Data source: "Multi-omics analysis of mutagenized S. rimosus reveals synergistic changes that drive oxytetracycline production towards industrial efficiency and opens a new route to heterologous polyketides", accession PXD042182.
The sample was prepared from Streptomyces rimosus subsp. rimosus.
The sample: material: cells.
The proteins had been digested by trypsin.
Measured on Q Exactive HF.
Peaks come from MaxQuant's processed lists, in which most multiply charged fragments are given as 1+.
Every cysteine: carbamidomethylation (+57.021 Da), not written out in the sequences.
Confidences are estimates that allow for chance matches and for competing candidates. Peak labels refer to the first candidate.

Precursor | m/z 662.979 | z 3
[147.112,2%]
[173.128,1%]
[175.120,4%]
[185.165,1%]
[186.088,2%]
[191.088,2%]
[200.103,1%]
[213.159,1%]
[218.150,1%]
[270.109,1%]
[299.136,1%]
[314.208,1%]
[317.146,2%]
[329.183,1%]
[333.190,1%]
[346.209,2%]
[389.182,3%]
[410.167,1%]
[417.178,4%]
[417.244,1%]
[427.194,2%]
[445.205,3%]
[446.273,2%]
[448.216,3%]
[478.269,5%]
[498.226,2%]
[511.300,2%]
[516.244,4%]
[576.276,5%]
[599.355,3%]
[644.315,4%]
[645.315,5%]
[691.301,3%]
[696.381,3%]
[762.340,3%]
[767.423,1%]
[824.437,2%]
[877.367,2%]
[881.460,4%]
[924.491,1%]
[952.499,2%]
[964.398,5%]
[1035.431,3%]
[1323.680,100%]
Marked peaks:
y1 175.120
y4 448.216
y6 576.276
y7 691.301
y8 762.340
y9 877.367
y10 964.398
y11 1035.431
b5 511.300
b7 696.381
b8 767.423
b9 824.437
b10 881.460
b11 952.499
AGG internal 186.088
GAA internal 200.103
ID: RTPGVGQAGGAASDADGAGSER
Estimated confidence: 0.99
Modified residues: none
Calculated mass: 1985.9151 Da
Explained intensity: 22%
Backbone bonds with an ion: 13 of 21
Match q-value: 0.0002
Measured neutral mass: 1985.915 Da
Order taken from the database: R1-V5, G6-Q7, G17-A18, G19-E21